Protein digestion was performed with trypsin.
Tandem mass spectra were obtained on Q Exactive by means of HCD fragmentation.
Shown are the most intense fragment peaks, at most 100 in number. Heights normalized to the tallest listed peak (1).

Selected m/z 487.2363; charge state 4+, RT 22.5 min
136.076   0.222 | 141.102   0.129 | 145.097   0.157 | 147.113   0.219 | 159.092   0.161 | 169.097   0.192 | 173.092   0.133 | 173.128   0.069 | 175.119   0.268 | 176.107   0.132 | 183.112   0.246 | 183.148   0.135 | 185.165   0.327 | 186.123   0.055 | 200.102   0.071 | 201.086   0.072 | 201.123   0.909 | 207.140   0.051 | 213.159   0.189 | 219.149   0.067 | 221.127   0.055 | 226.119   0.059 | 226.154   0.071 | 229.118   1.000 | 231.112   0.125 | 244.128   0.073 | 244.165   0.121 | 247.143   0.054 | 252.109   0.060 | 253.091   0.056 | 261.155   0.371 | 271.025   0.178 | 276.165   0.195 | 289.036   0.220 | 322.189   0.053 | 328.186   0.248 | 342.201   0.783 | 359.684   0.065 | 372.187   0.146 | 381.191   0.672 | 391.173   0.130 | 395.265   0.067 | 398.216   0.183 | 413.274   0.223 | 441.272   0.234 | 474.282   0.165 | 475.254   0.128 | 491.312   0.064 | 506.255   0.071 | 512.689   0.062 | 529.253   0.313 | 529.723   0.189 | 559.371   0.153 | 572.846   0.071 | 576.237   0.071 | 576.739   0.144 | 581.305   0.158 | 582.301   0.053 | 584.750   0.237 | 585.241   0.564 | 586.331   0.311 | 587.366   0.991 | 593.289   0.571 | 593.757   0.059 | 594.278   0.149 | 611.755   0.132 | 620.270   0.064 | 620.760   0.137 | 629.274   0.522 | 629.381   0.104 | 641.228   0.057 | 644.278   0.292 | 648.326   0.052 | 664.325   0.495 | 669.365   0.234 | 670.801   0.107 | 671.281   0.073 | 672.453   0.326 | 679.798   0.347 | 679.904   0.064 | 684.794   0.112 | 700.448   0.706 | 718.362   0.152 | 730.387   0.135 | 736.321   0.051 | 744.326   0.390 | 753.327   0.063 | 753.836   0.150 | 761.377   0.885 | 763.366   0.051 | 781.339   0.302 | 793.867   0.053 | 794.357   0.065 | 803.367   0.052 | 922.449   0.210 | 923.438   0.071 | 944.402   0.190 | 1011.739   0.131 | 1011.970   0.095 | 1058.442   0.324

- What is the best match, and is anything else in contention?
  LDLVFTAQNYHDMHNK, probability 99%

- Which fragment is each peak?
  229.118 = b2+, 201.123 = a2+, 342.201 = b3+, 381.191 = y3-NH3+, 585.241 = y9-NH3++, 629.274 = y10++, 744.326 = y12-H2O++, 261.155 = y2+, 679.798 = y11++, 185.165 = int LV-CO, 1058.442 = y8+, 529.253 = y4+, 781.339 = y6+, 644.278 = y5+, 328.186 = int DLV, 584.750 = y9-H2O++, 441.272 = b4+, 413.274 = a4+, 136.076 = imm Y, 147.113 = y1+, 944.402 = y7+, 213.159 = int LV, 529.723 = y8++, 398.216 = y3+, 145.097 = int TA-CO, 620.760 = y10-NH3++, 173.092 = int TA, 391.173 = y6++, 475.254 = int DLVF, 244.128 = y2-NH3+, 671.281 = y11-NH3++, 200.102 = int AQ, 219.149 = int VF-CO, 794.357 = y13-NH3++, 620.270 = y10-H2O++, 753.327 = y12++, 252.109 = int HN, 593.757 = y9++, 253.091 = int HD, 247.143 = int VF, 793.867 = y13-H2O++
Probably co-isolated: ARFVLIPASTETR/3 at m/z 487.61, with 175.119 = y1+, 276.165 = y2+, 474.282 = b4+, 506.255 = y4+, 587.366 = b5+, 593.289 = y5+, 664.325 = y6+, 700.448 = b6+, 761.377 = y7+